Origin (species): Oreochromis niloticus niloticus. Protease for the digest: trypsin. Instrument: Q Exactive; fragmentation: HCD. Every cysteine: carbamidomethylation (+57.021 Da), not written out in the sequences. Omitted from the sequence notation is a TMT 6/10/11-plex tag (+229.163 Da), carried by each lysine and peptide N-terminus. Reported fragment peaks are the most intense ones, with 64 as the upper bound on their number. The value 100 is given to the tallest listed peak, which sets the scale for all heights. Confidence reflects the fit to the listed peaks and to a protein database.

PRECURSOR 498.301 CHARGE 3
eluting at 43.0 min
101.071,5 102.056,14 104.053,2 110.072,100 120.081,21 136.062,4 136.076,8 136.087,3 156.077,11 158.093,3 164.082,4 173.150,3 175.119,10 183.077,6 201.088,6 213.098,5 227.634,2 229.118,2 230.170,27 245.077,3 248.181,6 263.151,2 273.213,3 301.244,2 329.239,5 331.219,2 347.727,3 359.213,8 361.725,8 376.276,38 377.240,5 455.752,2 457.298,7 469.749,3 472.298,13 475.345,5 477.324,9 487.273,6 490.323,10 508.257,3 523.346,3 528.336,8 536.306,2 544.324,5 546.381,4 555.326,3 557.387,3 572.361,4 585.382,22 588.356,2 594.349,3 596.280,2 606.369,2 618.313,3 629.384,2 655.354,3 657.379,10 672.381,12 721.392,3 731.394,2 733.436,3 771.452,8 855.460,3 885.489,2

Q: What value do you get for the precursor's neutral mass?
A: 1491.881 Da [(m/z − 1.00728) × 3].

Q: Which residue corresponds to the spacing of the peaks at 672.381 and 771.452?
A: Gap 99.071: valine (V), residue mass 99.068.

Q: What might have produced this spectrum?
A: ELLHVQLQQR
Reliability: secure, 98%
Not ruled out: -

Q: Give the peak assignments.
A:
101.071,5 [immonium Q] 102.056,14 [immonium E] 104.053,2 [unknown] 110.072,100 [immonium H] 120.081,21 [unknown] 136.062,4 [unknown] 136.076,8 [unknown] 136.087,3 [unknown] 156.077,11 [unknown] 158.093,3 [y1-NH3] 164.082,4 [unknown] 173.150,3 [unknown] 175.119,10 [y1] 183.077,6 [unknown] 201.088,6 [unknown] 213.098,5 [unknown] 227.634,2 [unknown] 229.118,2 [unknown] 230.170,27 [tag ion] 245.077,3 [unknown] 248.181,6 [unknown] 263.151,2 [unknown] 273.213,3 [unknown] 301.244,2 [unknown] 329.239,5 [unknown] 331.219,2 [a1] 347.727,3 [unknown] 359.213,8 [b1] 361.725,8 [b4 2+] 376.276,38 [unknown] 377.240,5 [unknown] 455.752,2 [unknown] 457.298,7 [unknown] 469.749,3 [unknown] 472.298,13 [b2] 475.345,5 [unknown] 477.324,9 [unknown] 487.273,6 [unknown] 490.323,10 [unknown] 508.257,3 [unknown] 523.346,3 [unknown] 528.336,8 [unknown] 536.306,2 [unknown] 544.324,5 [y4] 546.381,4 [unknown] 555.326,3 [unknown] 557.387,3 [a3] 572.361,4 [unknown] 585.382,22 [b3] 588.356,2 [unknown] 594.349,3 [unknown] 596.280,2 [unknown] 606.369,2 [unknown] 618.313,3 [unknown] 629.384,2 [unknown] 655.354,3 [y5-NH3] 657.379,10 [unknown] 672.381,12 [y5] 721.392,3 [unknown] 731.394,2 [unknown] 733.436,3 [unknown] 771.452,8 [y6] 855.460,3 [unknown] 885.489,2 [unknown]
Likely also present: VQAELDETK/3 at m/z 497.62, with y1 376.276, b2 457.298, y2 477.324, b3 528.336, y3 606.369, b4 657.379, y4 721.392, b6 885.489